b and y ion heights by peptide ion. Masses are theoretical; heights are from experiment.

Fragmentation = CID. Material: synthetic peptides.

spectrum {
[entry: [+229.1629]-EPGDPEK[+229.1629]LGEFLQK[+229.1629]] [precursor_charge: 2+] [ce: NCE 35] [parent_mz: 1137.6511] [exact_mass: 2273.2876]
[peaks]
mz 359.213 intensity 9 b1
mz 376.276 intensity 3 y1
mz 504.334 intensity 3 y2
mz 513.287 intensity 2 b3
mz 617.418 intensity 3 y3
mz 628.314 intensity 75 b4
mz 710.950 intensity 7 y8²⁺
mz 755.911 intensity 1 b10²⁺
mz 764.487 intensity 8 y4
mz 775.471 intensity 1 y9²⁺
mz 823.998 intensity 80 y10²⁺
mz 829.445 intensity 1 b11²⁺
mz 854.409 intensity 4 b6
mz 881.511 intensity 2 y11²⁺
mz 893.529 intensity 1 y5
mz 950.017 intensity 5 b13²⁺
mz 950.551 intensity 12 y6
mz 958.548 intensity 82 y13²⁺
mz 1063.635 intensity 7 y7
mz 1211.667 intensity 4 b7
mz 1324.751 intensity 5 b8
mz 1381.773 intensity 1 b9
mz 1420.893 intensity 7 y8
mz 1510.815 intensity 5 b10
mz 1646.988 intensity 100 y10
mz 1657.884 intensity 2 b11
mz 1762.015 intensity 2 y11
mz 1770.968 intensity 2 b12
mz 1899.026 intensity 4 b13
mz 1916.089 intensity 12 y13
}

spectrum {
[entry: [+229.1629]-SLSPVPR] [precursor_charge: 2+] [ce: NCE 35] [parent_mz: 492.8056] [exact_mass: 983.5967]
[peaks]
mz 175.119 intensity 22 y1
mz 272.172 intensity 14 y2
mz 278.166 intensity 1 y5²⁺
mz 317.202 intensity 14 b1
mz 371.240 intensity 1 y3
mz 430.286 intensity 13 b2
mz 468.293 intensity 20 y4
mz 517.318 intensity 25 b3
mz 555.325 intensity 16 y5
mz 614.371 intensity 2 b4
mz 668.409 intensity 16 y6
mz 713.440 intensity 100 b5
mz 810.492 intensity 9 b6
}

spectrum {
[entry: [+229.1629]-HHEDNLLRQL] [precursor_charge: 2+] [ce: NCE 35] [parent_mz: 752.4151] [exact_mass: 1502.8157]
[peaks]
mz 367.229 intensity 43 b1
mz 416.262 intensity 14 y3
mz 431.704 intensity 10 b5²⁺
mz 488.246 intensity 23 b6²⁺
mz 500.775 intensity 8 y8²⁺
mz 504.288 intensity 24 b2
mz 529.346 intensity 8 y4
mz 544.788 intensity 11 b7²⁺
mz 569.304 intensity 10 y9²⁺
mz 622.839 intensity 77 b8²⁺
mz 633.331 intensity 42 b3
mz 642.430 intensity 13 y5
mz 686.868 intensity 100 b9²⁺
mz 748.358 intensity 5 b4
mz 756.473 intensity 61 y6
mz 862.401 intensity 10 b5
mz 871.500 intensity 34 y7
mz 975.485 intensity 11 b6
mz 1000.542 intensity 28 y8
mz 1088.569 intensity 36 b7
mz 1137.601 intensity 64 y9
mz 1244.670 intensity 2 b8
}

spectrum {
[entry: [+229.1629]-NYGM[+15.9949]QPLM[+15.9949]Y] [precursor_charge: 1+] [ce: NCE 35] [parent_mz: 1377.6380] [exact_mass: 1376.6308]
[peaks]
mz 507.276 intensity 12 b2
mz 539.253 intensity 9 y4
mz 564.298 intensity 17 b3
mz 667.312 intensity 2 y5
mz 711.333 intensity 17 b4
mz 814.347 intensity 1 y6
mz 839.392 intensity 100 b5
mz 871.369 intensity 3 y7
mz 936.445 intensity 4 b6
mz 1034.432 intensity 14 y8
mz 1049.529 intensity 48 b7
mz 1196.564 intensity 57 b8
}

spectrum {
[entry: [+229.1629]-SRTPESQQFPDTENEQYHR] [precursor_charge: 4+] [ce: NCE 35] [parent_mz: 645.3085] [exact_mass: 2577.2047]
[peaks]
mz 237.155 intensity 1 b2²⁺
mz 244.786 intensity 1 y5³⁺
mz 287.679 intensity 2 b3²⁺
mz 302.154 intensity 2 y4²⁺
mz 312.178 intensity 8 y2
mz 317.202 intensity 1 b1
mz 325.814 intensity 1 y7³⁺
mz 336.206 intensity 2 b4²⁺
mz 359.497 intensity 4 y8³⁺
mz 366.675 intensity 2 y5²⁺
mz 397.839 intensity 4 y9³⁺
mz 400.727 intensity 4 b5²⁺
mz 423.696 intensity 12 y6²⁺
mz 430.190 intensity 7 y10³⁺
mz 444.243 intensity 8 b6²⁺
mz 473.303 intensity 9 b2
mz 475.241 intensity 13 y3
mz 479.213 intensity 5 y11³⁺
mz 488.218 intensity 11 y7²⁺
mz 508.272 intensity 15 b7²⁺
mz 521.899 intensity 8 y12³⁺
mz 538.741 intensity 24 y8²⁺
mz 564.585 intensity 9 y13³⁺
mz 572.301 intensity 100 b8²⁺
mz 574.351 intensity 7 b3
mz 593.596 intensity 19 y14³⁺
mz 596.255 intensity 16 y9²⁺
mz 603.300 intensity 27 y4
mz 636.610 intensity 62 y15³⁺
mz 668.961 intensity 3 y16³⁺
mz 671.404 intensity 2 b4
mz 694.362 intensity 5 b10²⁺
mz 702.643 intensity 12 y17³⁺
mz 718.315 intensity 12 y11²⁺
mz 732.342 intensity 13 y5
mz 751.875 intensity 71 b11²⁺
mz 754.677 intensity 4 y18³⁺
mz 782.345 intensity 5 y12²⁺
mz 800.446 intensity 3 b5
mz 802.038 intensity 14 b18³⁺
mz 802.399 intensity 38 b12²⁺
mz 846.385 intensity 18 y6
mz 866.921 intensity 30 b13²⁺
mz 887.478 intensity 9 b6
mz 889.890 intensity 45 y14²⁺
mz 923.942 intensity 11 b14²⁺
mz 975.428 intensity 6 y7
mz 988.463 intensity 8 b15²⁺
mz 1002.938 intensity 1 y16²⁺
mz 1015.537 intensity 4 b7
mz 1052.493 intensity 6 b16²⁺
mz 1053.462 intensity 2 y17²⁺
mz 1076.476 intensity 4 y8
mz 1131.512 intensity 1 y18²⁺
mz 1134.024 intensity 11 b17²⁺
mz 1143.596 intensity 4 b8
mz 1191.503 intensity 3 y9
mz 1288.555 intensity 3 y10
}

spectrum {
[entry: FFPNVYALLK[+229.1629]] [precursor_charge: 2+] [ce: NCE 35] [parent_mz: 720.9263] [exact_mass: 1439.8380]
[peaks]
mz 295.144 intensity 4 b2
mz 376.276 intensity 49 y1
mz 418.776 intensity 1 y5²⁺
mz 489.360 intensity 38 y2
mz 525.331 intensity 2 y7²⁺
mz 573.858 intensity 100 y8²⁺
mz 602.444 intensity 21 y3
mz 605.308 intensity 12 b5
mz 647.392 intensity 5 y9²⁺
mz 673.481 intensity 12 y4
mz 768.372 intensity 6 b6
mz 836.544 intensity 16 y5
mz 839.409 intensity 8 b7
mz 935.613 intensity 5 y6
mz 952.493 intensity 18 b8
mz 1049.656 intensity 1 y7
mz 1065.577 intensity 30 b9
mz 1146.708 intensity 5 y8
}